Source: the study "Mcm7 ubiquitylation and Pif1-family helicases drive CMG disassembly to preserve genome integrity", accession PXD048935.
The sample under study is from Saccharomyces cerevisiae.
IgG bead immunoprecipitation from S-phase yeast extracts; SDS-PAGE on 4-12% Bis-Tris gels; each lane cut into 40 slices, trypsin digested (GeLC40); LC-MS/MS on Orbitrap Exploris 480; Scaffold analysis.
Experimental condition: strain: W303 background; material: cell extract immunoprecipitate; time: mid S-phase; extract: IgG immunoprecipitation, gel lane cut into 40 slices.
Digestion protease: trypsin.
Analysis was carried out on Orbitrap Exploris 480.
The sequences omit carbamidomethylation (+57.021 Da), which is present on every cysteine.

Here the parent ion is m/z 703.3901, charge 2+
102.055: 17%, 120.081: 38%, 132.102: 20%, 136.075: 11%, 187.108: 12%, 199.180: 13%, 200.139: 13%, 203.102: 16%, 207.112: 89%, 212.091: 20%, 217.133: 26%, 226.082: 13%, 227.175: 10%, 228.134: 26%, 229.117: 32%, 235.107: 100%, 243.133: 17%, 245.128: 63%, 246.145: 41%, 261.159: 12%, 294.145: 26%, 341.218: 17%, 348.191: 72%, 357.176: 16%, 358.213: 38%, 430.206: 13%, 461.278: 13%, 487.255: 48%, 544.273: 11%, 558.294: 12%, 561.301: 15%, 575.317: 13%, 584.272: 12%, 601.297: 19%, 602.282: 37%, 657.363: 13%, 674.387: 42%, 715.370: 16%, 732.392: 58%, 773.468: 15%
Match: SFIINVPFLENL, 99%
Formula: C68H104N14O18; Calculated monoisotopic mass: 1404.7653 Da; Error: +0.2 ppm; Bond coverage: 7 of 11; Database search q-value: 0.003
Labelled peaks:
immonium E: 102.055
immonium F: 120.081
y1: 132.102
int. II-CO: 199.180
a2: 207.112
int. PF-CO: 217.133
int. II: 227.175
y2-H2O: 228.134
y2-NH3: 229.117
b2: 235.107
int. LE: 243.133
int. PF: 245.128
y2: 246.145
int. FI: 261.159
int. IIN: 341.218
b3: 348.191
y3-H2O: 357.176
int. PFL: 358.213
b4: 461.278
int. PFLE: 487.255
b5-NH3: 558.294
b5: 575.317
int. PFLEN: 601.297
b6-NH3: 657.363
b6: 674.387
y6-NH3: 715.370
y6: 732.392